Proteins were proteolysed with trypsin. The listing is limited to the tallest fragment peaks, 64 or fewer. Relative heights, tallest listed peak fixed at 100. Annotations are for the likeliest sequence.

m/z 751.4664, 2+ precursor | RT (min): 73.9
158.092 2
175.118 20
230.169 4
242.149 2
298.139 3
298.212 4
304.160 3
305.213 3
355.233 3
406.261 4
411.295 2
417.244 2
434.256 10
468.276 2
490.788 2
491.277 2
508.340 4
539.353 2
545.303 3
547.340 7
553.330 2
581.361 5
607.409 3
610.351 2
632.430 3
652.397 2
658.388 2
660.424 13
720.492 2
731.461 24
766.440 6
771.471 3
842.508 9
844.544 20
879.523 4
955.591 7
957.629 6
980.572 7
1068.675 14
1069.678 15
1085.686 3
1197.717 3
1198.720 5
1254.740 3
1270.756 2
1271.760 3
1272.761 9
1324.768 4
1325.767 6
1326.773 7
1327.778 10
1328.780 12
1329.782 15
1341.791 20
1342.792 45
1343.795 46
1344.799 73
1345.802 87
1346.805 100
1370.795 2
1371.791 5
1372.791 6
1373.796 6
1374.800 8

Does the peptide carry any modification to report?
Yes, record a TMTpro tag on the N-terminus.

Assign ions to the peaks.
m/z 175.12: y1 +R
m/z 304.16: y2 +E
m/z 417.24: y3 +L
m/z 545.30: y4 +Q
m/z 658.39: y5 +I
m/z 771.47: y6 +L
m/z 842.51: y7 +A
m/z 955.59: y8 +L
m/z 1068.68: y9 +L
m/z 434.26: b1 +[+304.2071]-E
m/z 547.34: b2 +L
m/z 660.42: b3 +L
m/z 731.46: b4 +A
m/z 844.54: b5 +L
m/z 957.63: b6 +I
m/z 1085.69: b7 +Q
m/z 158.09: y1-NH3
m/z 406.26: a1
m/z 632.43: a3
m/z 298.21: internal LLA
m/z 355.23: internal LIQ
m/z 411.30: internal LLAL
m/z 305.21: cleaved tag
m/z 1069.68: y9 M+1

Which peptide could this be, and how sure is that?
1) [+304.2071]-ELLALIQLER (almost certain)

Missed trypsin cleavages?
No.

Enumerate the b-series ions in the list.
b1, b2, b3, b4, b5, b6 and b7.

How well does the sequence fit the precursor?
The error is -1.2 ppm relative to the theoretical m/z of 751.4673.

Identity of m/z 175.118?
Peak m/z 175.118 -> y1: the last residue (R), charge 1+.